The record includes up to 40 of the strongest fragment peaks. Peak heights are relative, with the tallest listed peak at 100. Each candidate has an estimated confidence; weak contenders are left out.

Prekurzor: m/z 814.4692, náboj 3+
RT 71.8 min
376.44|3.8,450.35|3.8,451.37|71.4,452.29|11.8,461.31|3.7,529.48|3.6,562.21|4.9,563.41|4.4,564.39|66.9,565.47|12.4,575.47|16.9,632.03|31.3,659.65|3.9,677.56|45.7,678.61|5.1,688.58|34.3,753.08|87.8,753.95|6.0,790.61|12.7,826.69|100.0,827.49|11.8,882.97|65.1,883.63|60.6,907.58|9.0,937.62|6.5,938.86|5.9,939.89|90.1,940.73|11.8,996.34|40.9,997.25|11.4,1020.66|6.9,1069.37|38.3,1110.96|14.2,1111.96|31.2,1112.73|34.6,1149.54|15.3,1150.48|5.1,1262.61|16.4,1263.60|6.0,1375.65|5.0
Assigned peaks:
- y1 +K(itraq8), 451.37
- y2 +L, 564.39
- y3 +L, 677.56
- y4 +L, 790.61
- y5 +F, 937.62
- b1 +(itraq8)-A, 376.44
- b3 +AD, 562.21
- b6 +C(cam)GQ, 907.58
- b7 +L, 1020.66
- b8 +E, 1149.54
- b8++, 575.47
- b9 +I, 1262.61
- b9++, 632.03
- b10 +L, 1375.65
- b10++, 688.58
- b11++ +E, 753.08
- b12++ +F, 826.69
- b13++ +L, 882.97
- b14++ +L, 939.89
- b15++ +L, 996.34
- y3-H2O, 659.65
- y1 13C, 452.29
- y2 13C, 565.47
- y3 13C, 678.61
- b8 13C, 1150.48
- b9 13C, 1263.60
Candidates, best first: {"(itraq8)-AADC(cam)GQLEILEFLLLK(itraq8)": "99%"}
PTMs: an iTRAQ 8-plex tag on the N-terminus, carbamidomethylation on C4 and an iTRAQ 8-plex tag on K16 | Matched intensity: 76% | Cleavages seen: 12 of 15

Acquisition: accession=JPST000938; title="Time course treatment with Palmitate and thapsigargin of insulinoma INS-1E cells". The biological material was derived from Rattus rattus. Recorded for this sample: material: INS-1E insulinoma cells; strain: INS-1E. Peptides were generated by digestion with trypsin. Fragmentation by CID; spectra measured on LTQ Orbitrap Velos. Fragment m/z values are accurate only to about 0.5.